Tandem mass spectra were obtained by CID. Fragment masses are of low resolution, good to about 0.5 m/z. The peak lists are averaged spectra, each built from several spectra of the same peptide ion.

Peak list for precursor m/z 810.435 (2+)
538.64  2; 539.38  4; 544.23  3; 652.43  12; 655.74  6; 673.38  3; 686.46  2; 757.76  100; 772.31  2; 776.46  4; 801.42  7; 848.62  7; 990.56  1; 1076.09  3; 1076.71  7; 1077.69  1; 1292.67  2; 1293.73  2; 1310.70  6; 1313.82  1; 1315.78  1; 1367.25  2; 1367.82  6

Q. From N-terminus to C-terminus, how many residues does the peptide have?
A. 12 amino acid residues.

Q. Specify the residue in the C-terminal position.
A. The residue is serine (S).

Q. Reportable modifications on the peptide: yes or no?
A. Yes. Modification(s): an iTRAQ 8-plex tag on the N-terminus.

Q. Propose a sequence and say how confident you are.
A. [iTRAQ8plex]-AYLPVVESFGFS (0.99)

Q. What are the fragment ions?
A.
* 544.23 = y5
* 673.38 = y6
* 772.31 = y7
* 539.38 = b2
* 652.43 = b3
* 848.62 = b5
* 1076.71 = b7
* 1310.70 = b9
* 1367.82 = b10
* 1292.67 = b9-18
* 801.42 = precursor-18^2+
* 1077.69 = b7 13C

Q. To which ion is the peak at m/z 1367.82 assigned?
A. It is b10 at m/z 1367.82: the first 10 residues (AYLPVVESFG), charge 1+.

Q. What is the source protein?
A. Elongation factor 2 (LOS1, Q9ASR1), residues 771 to 782.

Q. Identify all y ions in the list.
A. y5, y6 and y7.

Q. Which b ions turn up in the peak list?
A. b2, b3, b5, b7, b9 and b10.